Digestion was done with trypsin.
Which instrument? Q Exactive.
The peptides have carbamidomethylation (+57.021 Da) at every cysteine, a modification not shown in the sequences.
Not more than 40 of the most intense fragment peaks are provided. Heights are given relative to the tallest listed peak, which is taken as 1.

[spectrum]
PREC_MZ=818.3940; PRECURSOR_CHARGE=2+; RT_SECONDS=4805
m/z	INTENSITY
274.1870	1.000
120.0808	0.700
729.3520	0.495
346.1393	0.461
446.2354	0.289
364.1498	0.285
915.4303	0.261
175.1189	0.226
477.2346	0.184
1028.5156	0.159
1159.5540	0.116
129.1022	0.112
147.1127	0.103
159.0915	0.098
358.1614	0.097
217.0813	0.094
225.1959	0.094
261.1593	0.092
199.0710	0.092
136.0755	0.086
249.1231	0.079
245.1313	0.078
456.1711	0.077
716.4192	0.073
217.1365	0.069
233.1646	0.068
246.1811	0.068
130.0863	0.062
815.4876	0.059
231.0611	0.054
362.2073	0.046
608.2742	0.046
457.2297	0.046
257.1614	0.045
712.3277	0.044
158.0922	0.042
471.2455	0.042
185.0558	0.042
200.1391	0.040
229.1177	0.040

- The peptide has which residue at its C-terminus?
  Arginine, i.e. R.

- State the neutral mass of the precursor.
  That works out to 1634.773 Da: (m/z − 1.00728) × 2.

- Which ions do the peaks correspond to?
  175.1189 (y1 +R); 274.1870 (y2 +V); 446.2354 (y4 +GD); 729.3520 (y7 +PAD); 915.4303 (y8 +W); 1028.5156 (y9 +L); 1159.5540 (y10 +M); 217.0813 (b2 +DT); 364.1498 (b3 +F); 477.2346 (b4 +L); 608.2742 (b5 +M); 158.0922 (y1-NH3); 257.1614 (y2-NH3); 712.3277 (y7-NH3); 199.0710 (b2-H2O); 346.1393 (b3-H2O); 217.1365 (internal-LM-CO); 233.1646 (internal-FL-CO); 245.1313 (internal-LM); 249.1231 (internal-TF); 261.1593 (internal-FL); 362.2073 (internal-TFL); 456.1711 (internal-PADGD); 120.0808 (immonium F); 159.0915 (immonium W)

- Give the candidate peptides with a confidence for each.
  DTFLMLWPADGDVR
Certainty: secure, 99%
Alternatives: nothing close

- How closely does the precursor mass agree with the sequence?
  theoretical_mz=818.3954; error=-1.7 ppm.

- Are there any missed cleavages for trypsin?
  Zero missed sites.